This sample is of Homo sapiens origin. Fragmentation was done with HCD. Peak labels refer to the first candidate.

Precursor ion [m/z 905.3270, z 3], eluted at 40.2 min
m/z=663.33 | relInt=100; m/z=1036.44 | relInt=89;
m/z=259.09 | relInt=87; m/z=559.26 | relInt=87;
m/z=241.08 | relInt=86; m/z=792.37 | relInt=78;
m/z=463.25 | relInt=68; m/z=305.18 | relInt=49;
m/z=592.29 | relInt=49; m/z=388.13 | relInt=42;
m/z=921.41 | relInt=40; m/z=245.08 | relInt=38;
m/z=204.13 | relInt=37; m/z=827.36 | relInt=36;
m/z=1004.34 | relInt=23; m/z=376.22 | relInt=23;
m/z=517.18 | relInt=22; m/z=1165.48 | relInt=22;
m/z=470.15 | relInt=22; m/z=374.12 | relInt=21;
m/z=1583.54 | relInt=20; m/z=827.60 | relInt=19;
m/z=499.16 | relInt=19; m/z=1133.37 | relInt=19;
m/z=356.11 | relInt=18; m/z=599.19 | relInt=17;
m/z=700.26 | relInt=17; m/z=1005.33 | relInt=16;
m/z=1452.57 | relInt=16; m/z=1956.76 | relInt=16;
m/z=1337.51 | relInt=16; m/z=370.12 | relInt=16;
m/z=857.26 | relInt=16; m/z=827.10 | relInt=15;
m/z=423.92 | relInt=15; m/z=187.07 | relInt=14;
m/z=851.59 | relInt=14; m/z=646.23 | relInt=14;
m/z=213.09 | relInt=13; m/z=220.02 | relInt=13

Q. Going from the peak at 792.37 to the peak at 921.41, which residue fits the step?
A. The gap is 129.04, which matches glutamate (E), residue mass 129.04.

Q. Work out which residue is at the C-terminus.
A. Lysine, written K.

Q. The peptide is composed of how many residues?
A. 25 residues in total.

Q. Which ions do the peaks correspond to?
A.
663.33	y7
1036.44	y10
259.09	b2
241.08	b2-H2O
792.37	y8
463.25	y5
305.18	y3
592.29	y6
388.13	b3
921.41	y9
245.08	int ED
204.13	y2
376.22	y4
517.18	b4
1165.48	y11
374.12	int EED
499.16	b4-H2O
1133.37	b10
356.11	int EED-H2O
1452.57	y14
370.12	b3-H2O
187.07	int EG

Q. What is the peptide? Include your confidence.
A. EEEEEGDGEEEDGDEDEEAESATGK - 0.99

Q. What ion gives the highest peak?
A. m/z 663.33 is identified as y7, representing the last 7 residues (AESATGK), charge 1+.

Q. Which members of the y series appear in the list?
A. y2, y3, y4, y5, y6, y7, y8, y9, y10, y11 and y14.

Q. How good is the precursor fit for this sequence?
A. The m/z should be 905.3287 in theory, so the error is -1.9 ppm.